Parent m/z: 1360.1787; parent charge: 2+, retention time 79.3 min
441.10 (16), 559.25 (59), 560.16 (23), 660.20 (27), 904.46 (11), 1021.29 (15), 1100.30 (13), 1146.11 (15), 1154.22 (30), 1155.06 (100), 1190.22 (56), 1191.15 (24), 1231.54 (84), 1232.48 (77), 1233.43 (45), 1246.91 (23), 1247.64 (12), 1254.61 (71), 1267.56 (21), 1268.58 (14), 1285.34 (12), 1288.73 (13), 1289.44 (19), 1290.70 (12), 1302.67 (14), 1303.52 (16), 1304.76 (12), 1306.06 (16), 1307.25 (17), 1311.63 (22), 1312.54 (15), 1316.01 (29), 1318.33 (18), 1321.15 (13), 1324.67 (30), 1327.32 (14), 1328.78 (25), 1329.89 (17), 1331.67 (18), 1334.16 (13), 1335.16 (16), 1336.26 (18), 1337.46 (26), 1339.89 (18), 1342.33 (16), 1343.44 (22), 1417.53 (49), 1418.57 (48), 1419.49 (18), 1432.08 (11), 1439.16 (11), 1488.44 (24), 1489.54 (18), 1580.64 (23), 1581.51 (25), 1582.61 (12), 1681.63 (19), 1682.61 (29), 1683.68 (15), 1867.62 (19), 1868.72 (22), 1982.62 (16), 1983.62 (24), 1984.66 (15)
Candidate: QVLAPEVDWTYGEPTEMLTPITTK
P(correct): 99%
Competing matches: none
PTMs: none
Monoisotopic mass: 2718.3462 Da
Precursor error: -1.2 ppm
Intensity explained: 35%
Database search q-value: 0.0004
Observed mass: 2718.343 Da
Fragment matches: y5+ at 559.25, y6+ at 660.20, y8+ at 904.46, y11+ at 1231.54, y13+ at 1417.53, y14+ at 1580.64, y15+ at 1681.63, y21++ at 1190.22, b13+ at 1488.44, b9-NH3+ at 1021.29, y5+ 13C at 560.16, y11+ 13C at 1232.48, y13+ 13C at 1418.57, b13+ 13C at 1489.54, y14+ 13C at 1581.51

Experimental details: Protein cleavage by trypsin. Peptides were fragmented with CID. Fragment tolerance: 0.5 m/z.